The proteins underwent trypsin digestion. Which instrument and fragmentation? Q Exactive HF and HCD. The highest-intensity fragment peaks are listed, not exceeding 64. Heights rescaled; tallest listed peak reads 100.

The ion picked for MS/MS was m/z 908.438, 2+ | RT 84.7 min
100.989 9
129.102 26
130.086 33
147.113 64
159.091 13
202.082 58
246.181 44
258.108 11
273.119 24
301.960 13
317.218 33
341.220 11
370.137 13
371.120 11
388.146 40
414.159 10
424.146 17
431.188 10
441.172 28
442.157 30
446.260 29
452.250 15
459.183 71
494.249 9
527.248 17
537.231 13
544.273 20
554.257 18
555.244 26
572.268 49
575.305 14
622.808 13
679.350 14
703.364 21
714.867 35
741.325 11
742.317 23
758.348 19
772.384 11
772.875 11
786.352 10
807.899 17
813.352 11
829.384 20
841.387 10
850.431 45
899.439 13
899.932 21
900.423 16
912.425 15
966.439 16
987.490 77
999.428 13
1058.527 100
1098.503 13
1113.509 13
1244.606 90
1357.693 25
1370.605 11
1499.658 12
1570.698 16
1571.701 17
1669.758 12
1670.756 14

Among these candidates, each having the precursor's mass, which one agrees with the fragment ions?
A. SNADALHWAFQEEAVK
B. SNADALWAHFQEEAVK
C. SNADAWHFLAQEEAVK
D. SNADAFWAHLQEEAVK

(B)

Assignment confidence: 99%
Peak annotations:
y1-18 129.102
y1-17 130.086
y1 147.113
immonium W 159.091
b2 202.082
y2 246.181
int(QE) 258.108
b3 273.119
y3 317.218
b4-18 370.137
b4-17 371.120
b4 388.146
a5 431.188
b5-18 441.172
b5-17 442.157
y4 446.260
b5 459.183
y8(2+) 494.249
a6 544.273
b6-18 554.257
b6-17 555.244
b6 572.268
y5 575.305
y10(2+) 622.808
y11(2+) 679.350
y6 703.364
y12(2+) 714.867
b7-17 741.325
b7 758.348
y13(2+) 772.384
y14(2+) 807.899
b8 829.384
y7 850.431
precursor-18(2+) 899.439
precursor-17(2+) 899.932
b9 966.439
y8 987.490
y9 1058.527
b10 1113.509
y10 1244.606
y11 1357.693
b12 1370.605
b13 1499.658
b14 1570.698
b14 13C 1571.701
b15 1669.758
b15 13C 1670.756